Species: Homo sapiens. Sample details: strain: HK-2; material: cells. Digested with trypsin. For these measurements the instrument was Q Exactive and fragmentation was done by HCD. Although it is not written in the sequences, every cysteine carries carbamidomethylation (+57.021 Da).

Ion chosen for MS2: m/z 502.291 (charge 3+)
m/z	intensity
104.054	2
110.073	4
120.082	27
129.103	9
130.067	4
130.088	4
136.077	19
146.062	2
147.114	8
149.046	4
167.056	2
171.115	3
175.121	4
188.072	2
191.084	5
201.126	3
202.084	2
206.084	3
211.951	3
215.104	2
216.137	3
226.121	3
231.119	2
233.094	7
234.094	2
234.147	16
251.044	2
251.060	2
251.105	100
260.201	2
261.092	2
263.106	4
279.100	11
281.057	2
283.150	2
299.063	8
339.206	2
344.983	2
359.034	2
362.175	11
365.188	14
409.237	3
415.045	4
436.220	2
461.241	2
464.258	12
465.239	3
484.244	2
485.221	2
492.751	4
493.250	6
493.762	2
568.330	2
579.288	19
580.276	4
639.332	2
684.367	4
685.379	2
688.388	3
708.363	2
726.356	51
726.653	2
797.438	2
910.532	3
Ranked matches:
#1 LGAQPQLIFQPHR (tentative, 60%)
#2 another sequence or form (tentative, 40%)
Peak identities: {"imm H": 110.073, "imm F": 120.082, "b2": 171.115, "y1": 175.121, "y3": 409.237, "y9 2+": 568.330, "y5": 684.367, "y7": 910.532}